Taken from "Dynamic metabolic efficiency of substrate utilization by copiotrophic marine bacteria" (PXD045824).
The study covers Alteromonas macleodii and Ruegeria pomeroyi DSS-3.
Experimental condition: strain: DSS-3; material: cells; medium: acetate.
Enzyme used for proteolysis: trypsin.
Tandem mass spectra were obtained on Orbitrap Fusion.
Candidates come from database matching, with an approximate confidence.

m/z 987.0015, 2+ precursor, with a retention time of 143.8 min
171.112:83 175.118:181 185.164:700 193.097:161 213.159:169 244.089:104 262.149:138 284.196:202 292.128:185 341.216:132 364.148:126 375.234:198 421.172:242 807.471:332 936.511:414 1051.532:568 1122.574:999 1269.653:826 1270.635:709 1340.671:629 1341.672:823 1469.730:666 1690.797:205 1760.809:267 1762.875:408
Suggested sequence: IVAGYEAFADEFATILSR [0.99]
Mods: none; Error: -2.9 ppm; Matched intensity: 80%; Bonds covered: 13 of 17; Organism: Ruegeria pomeroyi; Measured neutral mass: 1971.988 Da; Order not shown by the fragments: I1-V2, F12-I15
Labelled peaks:
ion	m/z
y1	175.12
y2	262.15
y3	375.23
y7	807.47
y8	936.51
y9	1051.53
y10	1122.57
y11	1269.65
y12	1340.67
y13	1469.73
b2	213.16
b3	284.20
b4	341.22
a2	185.16
internal-VA	171.11
internal-AGY	292.13
internal-YEA	364.15
internal-AGYE	421.17
y12 iso1	1341.67